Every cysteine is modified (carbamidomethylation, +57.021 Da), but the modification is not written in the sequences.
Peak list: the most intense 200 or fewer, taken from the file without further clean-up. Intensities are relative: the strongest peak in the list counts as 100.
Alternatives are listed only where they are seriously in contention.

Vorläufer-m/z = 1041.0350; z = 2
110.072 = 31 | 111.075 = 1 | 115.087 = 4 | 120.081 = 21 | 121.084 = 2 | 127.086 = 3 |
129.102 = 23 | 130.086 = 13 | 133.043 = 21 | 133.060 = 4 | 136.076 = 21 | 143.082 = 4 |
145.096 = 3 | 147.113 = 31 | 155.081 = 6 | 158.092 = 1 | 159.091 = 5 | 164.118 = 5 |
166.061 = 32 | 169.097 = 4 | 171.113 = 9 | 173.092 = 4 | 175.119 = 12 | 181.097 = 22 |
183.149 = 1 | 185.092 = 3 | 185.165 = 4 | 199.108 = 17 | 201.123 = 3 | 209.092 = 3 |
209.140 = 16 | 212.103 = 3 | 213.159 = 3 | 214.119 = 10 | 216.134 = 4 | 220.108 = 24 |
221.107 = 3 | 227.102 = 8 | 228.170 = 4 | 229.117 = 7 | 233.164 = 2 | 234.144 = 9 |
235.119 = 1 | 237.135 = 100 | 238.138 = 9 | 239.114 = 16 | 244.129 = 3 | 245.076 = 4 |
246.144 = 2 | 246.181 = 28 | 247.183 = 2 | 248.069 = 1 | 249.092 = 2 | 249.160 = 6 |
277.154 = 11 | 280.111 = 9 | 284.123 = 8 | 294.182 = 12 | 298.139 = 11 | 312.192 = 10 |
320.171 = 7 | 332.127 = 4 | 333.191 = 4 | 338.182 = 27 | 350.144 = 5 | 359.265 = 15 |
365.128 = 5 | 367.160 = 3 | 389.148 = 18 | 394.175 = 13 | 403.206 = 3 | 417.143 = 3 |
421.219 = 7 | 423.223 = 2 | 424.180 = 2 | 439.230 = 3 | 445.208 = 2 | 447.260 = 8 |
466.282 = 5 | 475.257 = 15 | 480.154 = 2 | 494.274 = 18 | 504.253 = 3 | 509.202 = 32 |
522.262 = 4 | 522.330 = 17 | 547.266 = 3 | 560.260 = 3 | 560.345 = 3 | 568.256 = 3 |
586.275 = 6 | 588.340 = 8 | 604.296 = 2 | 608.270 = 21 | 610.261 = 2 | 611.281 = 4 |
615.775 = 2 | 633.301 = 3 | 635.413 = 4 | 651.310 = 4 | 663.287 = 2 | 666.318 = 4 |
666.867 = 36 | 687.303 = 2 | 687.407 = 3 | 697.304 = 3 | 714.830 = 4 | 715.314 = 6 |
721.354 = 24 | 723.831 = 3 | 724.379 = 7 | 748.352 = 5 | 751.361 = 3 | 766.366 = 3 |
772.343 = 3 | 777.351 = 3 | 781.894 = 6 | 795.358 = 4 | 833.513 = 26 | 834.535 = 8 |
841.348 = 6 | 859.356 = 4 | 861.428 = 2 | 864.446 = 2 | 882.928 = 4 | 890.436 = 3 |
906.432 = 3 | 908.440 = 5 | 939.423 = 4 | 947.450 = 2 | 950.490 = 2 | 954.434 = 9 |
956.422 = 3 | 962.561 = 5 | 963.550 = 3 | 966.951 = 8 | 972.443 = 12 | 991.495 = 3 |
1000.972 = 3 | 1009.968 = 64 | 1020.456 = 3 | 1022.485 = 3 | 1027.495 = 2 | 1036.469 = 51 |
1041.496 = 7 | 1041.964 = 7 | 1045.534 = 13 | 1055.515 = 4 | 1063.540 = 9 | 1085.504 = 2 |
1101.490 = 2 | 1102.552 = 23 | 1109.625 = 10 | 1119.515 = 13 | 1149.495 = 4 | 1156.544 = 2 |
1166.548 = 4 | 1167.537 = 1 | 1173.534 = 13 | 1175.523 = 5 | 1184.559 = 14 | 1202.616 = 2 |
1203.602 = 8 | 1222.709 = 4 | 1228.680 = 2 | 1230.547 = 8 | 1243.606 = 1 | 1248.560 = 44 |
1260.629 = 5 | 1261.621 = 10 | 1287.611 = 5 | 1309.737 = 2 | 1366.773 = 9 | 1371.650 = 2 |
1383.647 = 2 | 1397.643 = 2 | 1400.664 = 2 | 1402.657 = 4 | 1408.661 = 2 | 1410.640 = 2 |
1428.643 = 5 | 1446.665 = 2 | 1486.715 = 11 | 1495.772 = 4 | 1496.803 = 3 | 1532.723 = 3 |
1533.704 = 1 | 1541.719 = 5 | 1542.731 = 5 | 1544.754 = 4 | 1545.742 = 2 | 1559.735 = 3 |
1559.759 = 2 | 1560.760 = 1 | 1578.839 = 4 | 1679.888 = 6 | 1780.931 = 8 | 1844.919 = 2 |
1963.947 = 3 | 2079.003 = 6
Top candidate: VHTTM(+15.99)EGSLFEPTLYIVK
Estimated probability: 50%
Other candidates: VHTTM(+15.99)EGSLFEPTLYLVK, probability 50%
Precursor neutral mass: 2080.055 Da
Fragment annotation, assuming the first: 110.072 = imm H, 111.075 = imm H 13C, 120.081 = imm F, 121.084 = imm F 13C, 129.102 = y(1)-H2O, 130.086 = y(1)-NH3, 136.076 = imm Y, 147.113 = y(1), 209.140 = a(2), 228.170 = y(2)-H2O, 237.135 = b(2), 238.138 = b(2) 13C, 246.181 = y(2), 247.183 = y(2) 13C, 294.182 = internal PTL-H2O, 312.192 = internal PTL, 320.171 = b(3)-H2O, 338.182 = b(3), 359.265 = y(3), 421.219 = b(4)-H2O, 439.230 = b(4), 475.257 = internal PTLY, 522.330 = y(4), 560.260 = b(10)²⁺, 568.256 = b(5)-H2O, 588.340 = internal PTLYI, 615.775 = b(11)-H2O²⁺, 635.413 = y(5), 651.310 = b(6)-CH4SO, 687.407 = internal PTLYIV, 697.304 = b(6)-H2O, 714.830 = b(13)-H2O²⁺, 715.314 = b(6), 723.831 = b(13)²⁺, 795.358 = b(8)-CH4SO, 833.513 = y(7), 841.348 = b(8)-H2O, 859.356 = b(8), 954.434 = b(9)-H2O, 962.561 = y(8), 972.443 = b(9), 991.495 = y(17)²⁺, 1055.515 = b(10)-CH4SO, 1101.490 = b(10)-H2O, 1109.625 = y(9), 1119.515 = b(10), 1184.559 = b(11)-CH4SO, 1222.709 = y(10), 1230.547 = b(11)-H2O, 1248.560 = b(11), 1309.737 = y(11), 1366.773 = y(12), 1428.643 = b(13)-H2O, 1446.665 = b(13), 1541.719 = b(14)-H2O, 1542.731 = b(14)-H2O 13C, 1559.735 = b(14), 1578.839 = y(14)-CH4SO, 1679.888 = y(15)-CH4SO, 1780.931 = y(16)-CH4SO, 1844.919 = y(16)

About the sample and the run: The study covers Spodoptera frugiperda and Trichoplusia ni. Conditions of this sample: strain: Sf21; material: cells; extract: tryptic peptides, high pH reversed-phase prefractionated; method: MaxQuant Andromeda peak list, HCD FTMS. Proteolysis: trypsin. Fragment peaks have been charge-reduced to 1+ wherever their charge could be determined.